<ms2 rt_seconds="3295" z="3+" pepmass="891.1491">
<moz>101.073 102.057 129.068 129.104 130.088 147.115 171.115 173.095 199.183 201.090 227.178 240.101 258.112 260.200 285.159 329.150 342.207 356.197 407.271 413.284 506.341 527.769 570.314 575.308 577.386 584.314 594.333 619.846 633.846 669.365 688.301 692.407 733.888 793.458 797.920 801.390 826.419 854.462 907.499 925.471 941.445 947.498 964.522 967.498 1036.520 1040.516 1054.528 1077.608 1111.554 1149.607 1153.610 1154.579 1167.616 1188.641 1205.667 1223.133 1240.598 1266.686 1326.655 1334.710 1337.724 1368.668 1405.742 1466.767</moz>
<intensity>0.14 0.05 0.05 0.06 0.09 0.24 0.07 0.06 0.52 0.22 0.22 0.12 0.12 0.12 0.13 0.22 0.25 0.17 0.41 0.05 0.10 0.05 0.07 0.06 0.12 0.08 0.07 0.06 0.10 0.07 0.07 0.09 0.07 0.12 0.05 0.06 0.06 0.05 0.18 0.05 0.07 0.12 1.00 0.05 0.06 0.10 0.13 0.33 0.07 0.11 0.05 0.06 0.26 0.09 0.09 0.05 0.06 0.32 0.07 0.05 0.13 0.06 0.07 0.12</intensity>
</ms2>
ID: LIDVTNSHSSLVAEQLGNTDAVFIK (0.99)
Mods: none; Theoretical neutral mass: 2670.3865 Da; Error: +14.6 ppm; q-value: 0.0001; Protein match: DUF1827 family protein (RAK27_07470, A0AAW9K475); Taxon: Carnobacterium maltaromaticum; Order not shown by the fragments: V4-S9, D20-A21
Peak assignments: Q immonium (101.073), E immonium (102.057), y1-H2O (129.104), y1-NH3 (130.088), y1 (147.115), VA internal (171.115), AE-CO internal (173.095), a2 (199.183), AE internal (201.090), b2 (227.178), EQ-H2O internal (240.101), EQ internal (258.112), y2 (260.200), LGN internal (285.159), AEQ internal (329.150), b3 (342.207), y3 (407.271), y4 (506.341), b10 2+ (527.769), b11-H2O 2+ (575.308), b11 2+ (584.314), y11-H2O 2+ (594.333), b12 2+ (633.846), b13 2+ (669.365), y6 (692.407), b14 2+ (733.888), y7 (793.458), b15 2+ (797.920), b16 2+ (854.462), y8 (907.499), y9-NH3 (947.498), y9 (964.522), b9 (967.498), b10-H2O (1036.520), b10 (1054.528), y10 (1077.608), b11-H2O (1149.607), b11 (1167.616), y11-NH3 (1188.641), y11 (1205.667), y23 2+ (1223.133), b12 (1266.686), y12 (1334.710), b13 (1337.724), y13 (1405.742), b14 (1466.767)

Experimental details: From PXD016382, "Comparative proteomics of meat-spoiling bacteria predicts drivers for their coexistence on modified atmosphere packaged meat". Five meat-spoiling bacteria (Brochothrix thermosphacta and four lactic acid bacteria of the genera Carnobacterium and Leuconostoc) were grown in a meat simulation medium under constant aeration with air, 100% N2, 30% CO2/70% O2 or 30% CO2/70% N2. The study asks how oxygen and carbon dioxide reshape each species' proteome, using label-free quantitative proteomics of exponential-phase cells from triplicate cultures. Conditions of this sample: material: bacterial cells; medium: meat simulation medium; time: exponential growth phase. Protease used: trypsin. MS2 spectra: HCD, acquired on Q Exactive HF-X.